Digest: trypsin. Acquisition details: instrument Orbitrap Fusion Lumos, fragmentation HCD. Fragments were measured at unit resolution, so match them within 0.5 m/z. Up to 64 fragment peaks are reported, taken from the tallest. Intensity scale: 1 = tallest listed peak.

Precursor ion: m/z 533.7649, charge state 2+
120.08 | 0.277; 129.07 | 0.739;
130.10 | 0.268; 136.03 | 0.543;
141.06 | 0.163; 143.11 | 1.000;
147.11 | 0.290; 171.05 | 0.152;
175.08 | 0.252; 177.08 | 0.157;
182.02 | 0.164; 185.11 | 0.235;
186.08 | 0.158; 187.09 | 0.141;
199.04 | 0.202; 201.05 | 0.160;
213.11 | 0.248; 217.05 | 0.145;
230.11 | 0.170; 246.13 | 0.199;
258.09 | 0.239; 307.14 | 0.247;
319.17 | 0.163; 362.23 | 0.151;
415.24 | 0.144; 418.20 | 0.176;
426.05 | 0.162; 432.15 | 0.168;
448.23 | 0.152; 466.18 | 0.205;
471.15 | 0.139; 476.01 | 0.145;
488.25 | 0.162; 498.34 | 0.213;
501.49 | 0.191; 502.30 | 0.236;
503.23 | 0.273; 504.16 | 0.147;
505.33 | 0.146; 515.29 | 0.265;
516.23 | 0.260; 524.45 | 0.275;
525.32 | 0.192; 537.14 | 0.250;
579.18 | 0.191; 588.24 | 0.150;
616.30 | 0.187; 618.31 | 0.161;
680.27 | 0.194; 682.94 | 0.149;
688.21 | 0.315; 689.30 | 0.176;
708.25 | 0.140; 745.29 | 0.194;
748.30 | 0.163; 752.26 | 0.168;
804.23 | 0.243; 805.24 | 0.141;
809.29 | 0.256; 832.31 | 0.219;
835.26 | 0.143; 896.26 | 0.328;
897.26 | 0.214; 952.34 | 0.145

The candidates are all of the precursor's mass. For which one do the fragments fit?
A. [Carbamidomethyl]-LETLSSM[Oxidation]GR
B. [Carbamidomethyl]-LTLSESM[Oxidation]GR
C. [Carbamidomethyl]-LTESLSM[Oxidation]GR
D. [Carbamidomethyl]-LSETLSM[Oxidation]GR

D, that is, [Carbamidomethyl]-LSETLSM[Oxidation]GR. For the b and y ions, the match counts are 7 for A, 7 for B, 9 for C and 12 for D.

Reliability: 85%
Labelled peaks: a1 = 143.11 | b1 = 171.05 | y1 = 175.08 | a2 = 230.11 | b2 = 258.09 | y4 = 466.18 | b4 = 488.25 | y5 = 579.18 | y6 = 680.27 | b6 = 688.21 | b6+i = 689.30 | y7 = 809.29 | b7 = 835.26 | y8 = 896.26 | y8+i = 897.26